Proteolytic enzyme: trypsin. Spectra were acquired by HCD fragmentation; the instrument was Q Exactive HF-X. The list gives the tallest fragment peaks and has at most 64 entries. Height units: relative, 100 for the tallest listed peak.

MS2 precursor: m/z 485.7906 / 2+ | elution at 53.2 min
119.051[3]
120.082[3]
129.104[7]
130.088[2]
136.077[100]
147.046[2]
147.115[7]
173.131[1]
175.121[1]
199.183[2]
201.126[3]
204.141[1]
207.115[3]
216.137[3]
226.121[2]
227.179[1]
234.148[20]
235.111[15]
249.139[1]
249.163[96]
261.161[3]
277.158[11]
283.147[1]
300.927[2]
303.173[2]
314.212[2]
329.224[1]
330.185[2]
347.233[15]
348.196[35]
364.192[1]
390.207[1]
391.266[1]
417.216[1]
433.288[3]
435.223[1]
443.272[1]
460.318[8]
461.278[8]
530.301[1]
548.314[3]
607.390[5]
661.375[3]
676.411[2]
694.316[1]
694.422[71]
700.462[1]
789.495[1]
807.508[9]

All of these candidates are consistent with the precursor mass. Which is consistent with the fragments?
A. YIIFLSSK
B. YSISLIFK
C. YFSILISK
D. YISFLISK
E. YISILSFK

D
b and y ion matches: 5 for A, 4 for B, 5 for C, 9 for D and 6 for E.

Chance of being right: 0.99
Marked peaks: [(120.082, "F immonium"), (129.104, "y1-H2O"), (130.088, "y1-NH3"), (136.077, "Y immonium"), (147.115, "y1"), (173.131, "IS-CO internal"), (199.183, "LI-CO internal"), (201.126, "IS internal"), (207.115, "SF-CO internal"), (216.137, "y2-H2O"), (227.179, "LI internal"), (234.148, "y2"), (235.111, "SF internal"), (249.163, "a2"), (261.161, "FL internal"), (277.158, "b2"), (314.212, "LIS internal"), (329.224, "y3-H2O"), (330.185, "ISF-H2O internal"), (347.233, "y3"), (348.196, "ISF internal"), (364.192, "b3"), (460.318, "y4"), (461.278, "ISFL internal"), (607.390, "y5"), (676.411, "y6-H2O"), (694.422, "y6"), (789.495, "y7-H2O"), (807.508, "y7")]